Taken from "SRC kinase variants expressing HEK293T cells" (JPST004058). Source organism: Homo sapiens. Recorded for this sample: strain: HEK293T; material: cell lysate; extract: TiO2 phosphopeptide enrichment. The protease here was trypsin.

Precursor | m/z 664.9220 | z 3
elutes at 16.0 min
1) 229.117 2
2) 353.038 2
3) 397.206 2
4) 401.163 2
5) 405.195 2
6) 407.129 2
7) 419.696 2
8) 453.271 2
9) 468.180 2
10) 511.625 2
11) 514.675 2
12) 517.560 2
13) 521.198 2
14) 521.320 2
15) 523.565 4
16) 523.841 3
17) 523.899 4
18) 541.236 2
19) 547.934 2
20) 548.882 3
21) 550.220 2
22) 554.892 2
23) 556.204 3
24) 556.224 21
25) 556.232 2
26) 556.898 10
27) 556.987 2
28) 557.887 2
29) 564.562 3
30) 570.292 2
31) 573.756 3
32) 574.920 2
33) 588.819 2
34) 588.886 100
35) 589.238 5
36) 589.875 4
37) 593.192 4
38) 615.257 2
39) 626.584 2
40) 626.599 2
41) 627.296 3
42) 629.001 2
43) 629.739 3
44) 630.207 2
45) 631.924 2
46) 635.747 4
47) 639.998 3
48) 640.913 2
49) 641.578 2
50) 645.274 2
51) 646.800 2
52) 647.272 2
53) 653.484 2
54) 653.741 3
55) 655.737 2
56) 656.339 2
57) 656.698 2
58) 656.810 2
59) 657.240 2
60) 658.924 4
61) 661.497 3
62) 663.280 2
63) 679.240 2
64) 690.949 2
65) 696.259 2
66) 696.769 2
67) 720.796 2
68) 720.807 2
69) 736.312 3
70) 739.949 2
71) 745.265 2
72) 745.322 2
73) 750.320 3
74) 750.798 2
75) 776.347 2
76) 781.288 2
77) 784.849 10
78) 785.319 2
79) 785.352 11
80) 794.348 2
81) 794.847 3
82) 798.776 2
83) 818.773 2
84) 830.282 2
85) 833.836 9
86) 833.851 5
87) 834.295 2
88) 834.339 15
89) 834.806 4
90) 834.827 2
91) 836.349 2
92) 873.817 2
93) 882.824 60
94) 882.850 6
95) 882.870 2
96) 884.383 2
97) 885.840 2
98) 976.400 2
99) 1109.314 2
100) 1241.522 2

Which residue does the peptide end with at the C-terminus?
Residue: lysine (K).

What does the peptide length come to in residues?
Number of residues: 16.

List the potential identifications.
DLPAQRGEES[Phospho]S[Phospho]EEEEK, probability 99%

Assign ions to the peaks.
* 229.12 = b2
* 397.21 = b4
* 405.20 = y3
* 407.13 = y6-NH3^2
* 514.68 = y8-H3PO4^2
* 588.89 = y14^3
* 645.27 = y5-H2O
* 656.70 = y10^2
* 658.92 = precursor-H2O^3
* 663.28 = y5
* 785.32 = y13-H3PO4^2
* 798.78 = y12^2
* 830.28 = y6
* 833.84 = y14-H3PO4^2
* 834.30 = y13^2
* 834.34 = y14-H3PO4^2 13C
* 873.82 = y14-H2O^2
* 882.82 = y14^2
* 1109.31 = y8-NH3